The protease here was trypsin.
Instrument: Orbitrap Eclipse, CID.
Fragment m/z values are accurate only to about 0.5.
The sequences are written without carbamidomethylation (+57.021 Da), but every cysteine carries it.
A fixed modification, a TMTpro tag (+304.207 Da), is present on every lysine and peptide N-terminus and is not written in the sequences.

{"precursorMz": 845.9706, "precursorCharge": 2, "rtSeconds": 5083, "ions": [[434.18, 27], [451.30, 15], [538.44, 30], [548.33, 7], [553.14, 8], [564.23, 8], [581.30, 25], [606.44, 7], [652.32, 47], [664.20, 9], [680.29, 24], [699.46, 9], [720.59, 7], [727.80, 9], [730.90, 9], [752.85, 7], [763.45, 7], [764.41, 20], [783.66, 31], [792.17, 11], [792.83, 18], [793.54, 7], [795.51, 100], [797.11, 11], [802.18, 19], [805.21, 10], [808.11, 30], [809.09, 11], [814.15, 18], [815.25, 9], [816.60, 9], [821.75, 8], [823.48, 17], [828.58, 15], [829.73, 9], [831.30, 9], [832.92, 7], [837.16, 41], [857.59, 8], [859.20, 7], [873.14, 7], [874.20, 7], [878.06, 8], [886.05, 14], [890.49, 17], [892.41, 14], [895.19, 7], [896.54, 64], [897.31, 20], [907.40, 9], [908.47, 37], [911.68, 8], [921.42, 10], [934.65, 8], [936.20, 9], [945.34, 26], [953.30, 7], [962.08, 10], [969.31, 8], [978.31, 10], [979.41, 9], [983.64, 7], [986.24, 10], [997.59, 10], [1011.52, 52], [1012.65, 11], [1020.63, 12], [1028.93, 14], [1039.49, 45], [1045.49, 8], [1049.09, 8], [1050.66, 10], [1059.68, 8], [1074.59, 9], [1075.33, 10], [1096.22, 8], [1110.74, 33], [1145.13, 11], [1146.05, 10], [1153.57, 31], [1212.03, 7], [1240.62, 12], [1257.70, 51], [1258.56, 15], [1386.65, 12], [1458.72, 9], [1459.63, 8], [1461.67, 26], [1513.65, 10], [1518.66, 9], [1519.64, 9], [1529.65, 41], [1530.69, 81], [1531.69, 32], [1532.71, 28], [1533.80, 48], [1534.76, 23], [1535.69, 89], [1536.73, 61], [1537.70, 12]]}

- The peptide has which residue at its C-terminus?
  Lysine, written K.

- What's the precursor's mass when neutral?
  Neutral mass: 1689.927 Da; formula: (m/z − 1.00728) × 2.

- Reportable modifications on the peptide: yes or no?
  No reportable modification.

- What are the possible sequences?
  EFVDLMNSK (almost certain)

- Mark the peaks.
  434.18 → b1
451.30 → y1
538.44 → y2
581.30 → b2
652.32 → y3 or a3
680.29 → b3
795.51 → b4
837.16 → p-H2O(2+)
890.49 → b5-H2O
896.54 → y5
908.47 → b5
1011.52 → y6
1012.65 → y6 isotope
1039.49 → b6
1110.74 → y7
1153.57 → b7
1240.62 → b8
1257.70 → y8
1258.56 → y8 isotope